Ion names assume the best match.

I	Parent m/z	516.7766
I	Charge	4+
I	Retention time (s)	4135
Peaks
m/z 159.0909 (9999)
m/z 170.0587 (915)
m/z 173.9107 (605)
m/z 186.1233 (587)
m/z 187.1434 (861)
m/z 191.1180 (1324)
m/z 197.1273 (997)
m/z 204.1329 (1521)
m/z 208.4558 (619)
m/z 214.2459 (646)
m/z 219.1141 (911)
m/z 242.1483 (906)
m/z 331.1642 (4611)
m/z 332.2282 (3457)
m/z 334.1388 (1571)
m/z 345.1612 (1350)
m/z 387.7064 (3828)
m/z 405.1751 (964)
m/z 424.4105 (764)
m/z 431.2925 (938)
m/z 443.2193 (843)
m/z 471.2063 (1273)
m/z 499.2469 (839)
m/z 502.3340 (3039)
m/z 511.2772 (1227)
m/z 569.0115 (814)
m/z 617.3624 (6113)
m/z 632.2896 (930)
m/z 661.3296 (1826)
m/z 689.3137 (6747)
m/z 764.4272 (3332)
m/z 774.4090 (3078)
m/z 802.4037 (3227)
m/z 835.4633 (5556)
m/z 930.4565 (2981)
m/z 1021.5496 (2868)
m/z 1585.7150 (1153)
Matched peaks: y2 at 204.13, y3 at 332.23, y4 at 431.29, y5 at 502.33, y6 at 617.36, y7 at 764.43, y8 at 835.46, y9 at 1021.55, y9(2+) at 511.28, b4 at 471.21, b6 at 689.31, b6(2+) at 345.16, b7 at 802.40, b8 at 930.46, y2-18 at 186.12, a4 at 443.22, a7 at 774.41, int(AF-28) at 191.12, int(AF) at 219.11, int(IQ) at 242.15, int(AFD) at 334.14, int(AFDA) at 405.18, imm. W at 159.09
Potential peptides:
1) GPC(+57.02)RAFIQLWAFDAVKGK 0.99
PTMs: carbamidomethylation on C3; Molecular formula: C96H146N26O23S; Monoisotopic mass: 2063.0775 Da; Precursor error: -0.1 ppm; Explained intensity: 77%; Protein's organism: Homo sapiens; Measured neutral mass: 2063.077 Da

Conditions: Sample organism: Homo sapiens. The sample: material: urine; method: MStern blot, Q Exactive, 75 min gradient, DDA. Proteins were proteolysed with trypsin. The data were collected using HCD fragmentation.